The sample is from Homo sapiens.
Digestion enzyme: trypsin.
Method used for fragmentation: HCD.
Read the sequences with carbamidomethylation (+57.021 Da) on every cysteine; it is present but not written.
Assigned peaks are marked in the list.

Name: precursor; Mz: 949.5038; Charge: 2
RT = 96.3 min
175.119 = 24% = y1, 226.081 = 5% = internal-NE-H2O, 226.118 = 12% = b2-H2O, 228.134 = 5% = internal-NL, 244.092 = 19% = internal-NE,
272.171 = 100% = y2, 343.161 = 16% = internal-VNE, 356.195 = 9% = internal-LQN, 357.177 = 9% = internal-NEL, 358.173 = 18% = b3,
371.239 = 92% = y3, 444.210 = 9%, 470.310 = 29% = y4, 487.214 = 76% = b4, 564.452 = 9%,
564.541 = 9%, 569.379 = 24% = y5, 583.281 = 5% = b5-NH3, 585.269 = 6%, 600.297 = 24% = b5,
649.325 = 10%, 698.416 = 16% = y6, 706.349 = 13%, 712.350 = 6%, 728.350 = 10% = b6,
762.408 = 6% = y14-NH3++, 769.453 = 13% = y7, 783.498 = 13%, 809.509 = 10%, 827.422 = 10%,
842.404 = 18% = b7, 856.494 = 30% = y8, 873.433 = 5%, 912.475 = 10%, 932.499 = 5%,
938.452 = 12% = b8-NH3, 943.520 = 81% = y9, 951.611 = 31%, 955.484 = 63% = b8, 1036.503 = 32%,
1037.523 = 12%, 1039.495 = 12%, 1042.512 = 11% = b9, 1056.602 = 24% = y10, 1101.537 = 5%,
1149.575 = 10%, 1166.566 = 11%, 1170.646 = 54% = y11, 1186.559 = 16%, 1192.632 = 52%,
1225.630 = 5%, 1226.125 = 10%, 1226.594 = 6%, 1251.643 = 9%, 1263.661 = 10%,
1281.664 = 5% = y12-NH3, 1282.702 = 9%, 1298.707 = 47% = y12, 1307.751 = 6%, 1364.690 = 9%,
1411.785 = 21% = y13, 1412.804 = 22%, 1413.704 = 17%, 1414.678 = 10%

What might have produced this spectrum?
(carb)-TVNELQNLSSAEVVVPR (confident, 99%)

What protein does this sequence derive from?
Insulin-like growth factor 2 mRNA-binding protein 3 (IGF2BP3, O00425), residues 509 to 525.

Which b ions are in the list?
b3, b4, b5, b6, b7, b8 and b9.

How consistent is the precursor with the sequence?
By calculation the m/z is 949.5025, which means an error of +1.3 ppm.